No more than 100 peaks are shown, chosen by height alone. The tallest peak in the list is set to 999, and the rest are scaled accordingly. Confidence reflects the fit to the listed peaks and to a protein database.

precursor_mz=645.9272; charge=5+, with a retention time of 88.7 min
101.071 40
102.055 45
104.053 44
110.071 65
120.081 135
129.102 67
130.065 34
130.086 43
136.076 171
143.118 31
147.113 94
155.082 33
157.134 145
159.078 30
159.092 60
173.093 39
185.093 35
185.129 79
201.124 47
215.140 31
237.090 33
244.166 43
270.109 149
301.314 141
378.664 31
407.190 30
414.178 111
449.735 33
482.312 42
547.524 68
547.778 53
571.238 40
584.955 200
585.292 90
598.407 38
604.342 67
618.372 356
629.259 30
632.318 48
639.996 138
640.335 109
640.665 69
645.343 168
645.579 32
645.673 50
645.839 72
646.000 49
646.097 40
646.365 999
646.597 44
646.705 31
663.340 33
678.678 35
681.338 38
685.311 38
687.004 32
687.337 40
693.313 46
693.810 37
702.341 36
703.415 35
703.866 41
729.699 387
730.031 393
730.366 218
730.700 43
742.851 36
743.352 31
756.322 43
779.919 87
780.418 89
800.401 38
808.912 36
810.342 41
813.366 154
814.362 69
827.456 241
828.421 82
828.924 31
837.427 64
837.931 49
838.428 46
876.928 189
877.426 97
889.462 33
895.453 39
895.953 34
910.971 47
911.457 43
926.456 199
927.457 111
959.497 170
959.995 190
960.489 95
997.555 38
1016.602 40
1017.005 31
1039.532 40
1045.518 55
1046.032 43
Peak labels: 730.031 -> y(20)+++ iso1; 729.699 -> y(20)+++; 730.366 -> y(20)+++ iso2; 926.456 -> b(7); 959.995 -> y(17)++ iso1; 959.497 -> y(17)++; 813.366 -> b(6); 270.109 -> internal PGD; 639.996 -> y(17)+++; 120.081 -> immonium F; 927.457 -> b(7) iso1; 640.335 -> y(17)+++ iso1; 960.489 -> y(17)++ iso2; 147.113 -> y(1); 780.418 -> y(14)++ iso1; 779.919 -> y(14)++; 828.421 -> y(15)-H2O++; 640.665 -> y(17)+++ iso2; 814.362 -> b(6) iso1; 604.342 -> y(5); 129.102 -> y(1)-H2O; 110.071 -> immonium H; 837.427 -> y(15)++; 159.092 -> immonium W; 1045.518 -> y(19)++; 837.931 -> y(15)++ iso1; 910.971 -> y(16)++; 838.428 -> y(15)++ iso2; 102.055 -> immonium E; 130.086 -> y(1)-NH3; 730.700 -> y(20)+++ iso3; 1039.532 -> b(8); 101.071 -> immonium Q; 685.311 -> b(5); 703.415 -> y(6); 828.924 -> y(15)-H2O++ iso1; 1017.005 -> y(18)++; 629.259 -> internal PGDPFD; 407.190 -> b(6)++
Call: VFDHWQILPGDPFDNSSRPSQVVAETRK - 0.99
Modified residues: none
Calculated mass: 3224.6003 Da
Explained intensity: 44%
Bond coverage: 13 of 27
Precursor neutral mass: 3224.600 Da
Specificity: one end was not made by the enzyme

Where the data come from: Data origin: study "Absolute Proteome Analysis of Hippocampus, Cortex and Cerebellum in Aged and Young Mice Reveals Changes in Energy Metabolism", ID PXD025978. Origin (species): Mus musculus. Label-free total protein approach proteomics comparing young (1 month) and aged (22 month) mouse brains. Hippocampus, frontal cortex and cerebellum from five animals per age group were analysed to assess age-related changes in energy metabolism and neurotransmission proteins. Sample conditions: strain: C57BL/10J; extract: SDS lysate, MED FASP LysC and trypsin digest. Proteins were subjected to digestion with trypsin. Spectra were recorded on Q Exactive HF using HCD fragmentation.